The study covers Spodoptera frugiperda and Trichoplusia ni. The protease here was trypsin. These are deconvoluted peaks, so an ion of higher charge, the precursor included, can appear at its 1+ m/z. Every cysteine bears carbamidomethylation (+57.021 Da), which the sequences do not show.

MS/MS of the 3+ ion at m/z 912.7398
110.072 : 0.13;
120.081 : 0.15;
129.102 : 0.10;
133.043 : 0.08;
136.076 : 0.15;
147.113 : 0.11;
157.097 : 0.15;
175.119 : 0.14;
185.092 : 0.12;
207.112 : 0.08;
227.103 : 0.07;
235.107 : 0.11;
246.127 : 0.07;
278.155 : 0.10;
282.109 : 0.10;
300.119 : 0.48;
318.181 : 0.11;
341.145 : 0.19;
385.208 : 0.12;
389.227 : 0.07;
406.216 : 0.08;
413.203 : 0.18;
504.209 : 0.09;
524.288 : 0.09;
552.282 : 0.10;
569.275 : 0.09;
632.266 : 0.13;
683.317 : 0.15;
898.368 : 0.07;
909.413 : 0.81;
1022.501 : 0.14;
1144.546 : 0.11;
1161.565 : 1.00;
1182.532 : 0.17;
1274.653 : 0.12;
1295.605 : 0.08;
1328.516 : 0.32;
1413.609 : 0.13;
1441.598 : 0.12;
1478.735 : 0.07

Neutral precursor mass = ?
Neutral mass = 3 × (m/z − 1.00728) = 2735.198 Da.

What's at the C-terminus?
Lysine (K).

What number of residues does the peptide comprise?
The peptide has 22 residues.

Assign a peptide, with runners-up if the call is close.
PSDLMNMQHCNLLCLPENYQMK
ID confidence: firm
Runners-up: none found

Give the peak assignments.
110.072 is imm(H); 129.102 is y(1)-H2O; 133.043 is imm(C(cam)); 136.076 is imm(Y); 147.113 is y(1); 157.097 is a(2); 185.092 is b(2); 227.103 is PE internal; 278.155 is y(2); 282.109 is b(3)-H2O; 300.119 is b(3); 341.145 is PEN internal; 385.208 is a(4); 406.216 is y(3); 413.203 is b(4); 504.209 is PENY internal; 569.275 is y(4); 632.266 is PENYQ internal; 683.317 is y(5); 909.413 is y(7); 1022.501 is y(8); 1182.532 is y(9); 1295.605 is y(10); 1328.516 is b(11); 1413.609 is a(12); 1441.598 is b(12)

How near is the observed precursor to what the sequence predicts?
Calculation gives m/z 912.7405, hence an error of -0.8 ppm.

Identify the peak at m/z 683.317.
m/z 683.317 is identified as y(5), representing the last 5 residues (NYQMK), charge 1+.

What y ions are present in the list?
y1, y2, y3, y4, y5, y7, y8, y9 and y10.

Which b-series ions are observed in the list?
b2, b3, b4, b11 and b12.